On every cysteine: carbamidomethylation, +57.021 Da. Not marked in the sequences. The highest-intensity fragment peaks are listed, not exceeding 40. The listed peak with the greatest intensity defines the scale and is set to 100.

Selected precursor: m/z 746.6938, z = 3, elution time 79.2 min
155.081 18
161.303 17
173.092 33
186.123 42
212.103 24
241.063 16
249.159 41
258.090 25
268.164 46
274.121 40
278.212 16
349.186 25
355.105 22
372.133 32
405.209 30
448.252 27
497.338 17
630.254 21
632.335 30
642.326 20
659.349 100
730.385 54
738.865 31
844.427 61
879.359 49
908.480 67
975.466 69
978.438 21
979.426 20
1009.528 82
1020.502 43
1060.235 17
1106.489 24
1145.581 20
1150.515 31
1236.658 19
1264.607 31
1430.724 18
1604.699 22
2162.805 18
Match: ATLYGKPDSCGIMNAPNGPFK - 90%
Theoretical neutral mass: 2237.0609 Da | Mass error: -0.6 ppm | Explained intensity: 41% | Cleavages seen: 9 of 20 | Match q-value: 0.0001 | Protein match: Fc gamma binding protein (FCGBP, A0A671TVG4) | Protein positions: 2582-2602 | Measured neutral mass: 2237.060 Da | Order not fixed by the main ion series: A1-T2, L3-K6, P7-C10, P16-N17, G18-K21
Peaks accounted for:
155.081 18 b(2)-H2O
161.303 17 unknown
173.092 33 b(2)
186.123 42 unknown
212.103 24 unknown
241.063 16 unknown
249.159 41 unknown
258.090 25 unknown
268.164 46 b(3)-H2O
274.121 40 unknown
278.212 16 unknown
349.186 25 internal YGK
355.105 22 unknown
372.133 32 unknown
405.209 30 unknown
448.252 27 y(4)
497.338 17 unknown
630.254 21 internal PDSCGI
632.335 30 unknown
642.326 20 y(6)-NH3
659.349 100 y(6)
730.385 54 y(7)
738.865 31 unknown
844.427 61 y(8)
879.359 49 unknown
908.480 67 unknown
975.466 69 y(9)
978.438 21 unknown
979.426 20 unknown
1009.528 82 unknown
1020.502 43 unknown
1060.235 17 unknown
1106.489 24 unknown
1145.581 20 y(11)
1150.515 31 b(11)
1236.658 19 unknown
1264.607 31 unknown
1430.724 18 unknown
1604.699 22 y(15)
2162.805 18 unknown

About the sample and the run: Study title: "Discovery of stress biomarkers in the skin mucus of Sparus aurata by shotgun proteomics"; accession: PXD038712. The sample was sourced from Sparus aurata. Recorded for this sample: material: skin mucus; treatment: hypoxia. Proteolysis: trypsin. MS/MS acquired on Q Exactive.